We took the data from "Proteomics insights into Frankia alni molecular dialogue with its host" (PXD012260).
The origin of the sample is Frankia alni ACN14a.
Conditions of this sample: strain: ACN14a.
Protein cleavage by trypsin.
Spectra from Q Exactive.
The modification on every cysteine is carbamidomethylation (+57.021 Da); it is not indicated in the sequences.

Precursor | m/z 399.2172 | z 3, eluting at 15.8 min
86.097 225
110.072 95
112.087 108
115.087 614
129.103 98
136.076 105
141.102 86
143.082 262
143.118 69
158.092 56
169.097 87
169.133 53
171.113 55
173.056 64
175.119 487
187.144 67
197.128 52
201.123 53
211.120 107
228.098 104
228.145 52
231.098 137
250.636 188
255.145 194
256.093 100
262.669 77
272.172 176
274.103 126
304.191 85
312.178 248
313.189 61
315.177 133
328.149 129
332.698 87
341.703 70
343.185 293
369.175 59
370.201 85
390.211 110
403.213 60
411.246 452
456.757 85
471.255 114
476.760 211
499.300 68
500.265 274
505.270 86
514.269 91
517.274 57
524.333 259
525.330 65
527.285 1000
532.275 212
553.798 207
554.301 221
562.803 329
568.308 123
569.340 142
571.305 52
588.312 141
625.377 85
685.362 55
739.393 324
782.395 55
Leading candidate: AATGRPAAPMPR
P(correct): 99%
Formula: C50H86N18O14S; Theoretical neutral mass: 1194.6292 Da; Precursor error: +0.5 ppm; Bonds covered: 10 of 11; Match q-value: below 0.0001; Neutral mass: 1194.630 Da
Interpreted peaks:
- 527.285: y10 2+
- 115.087: a2
- 175.119: y1
- 562.803: y11 2+
- 739.393: y7
- 500.265: y4
- 143.082: b2
- 554.301: b6
- 476.760: y9 2+
- 553.798: y11-H2O 2+
- 255.145: y2-NH3
- 250.636: y4 2+
- 272.172: y2
- 315.177: TGR internal
- 112.087: immonium R-NH3
- 169.097: PA internal
- 141.102: PA-CO internal
- 370.201: y7 2+
- 403.213: y3
- 158.092: y1-NH3
- 571.305: y5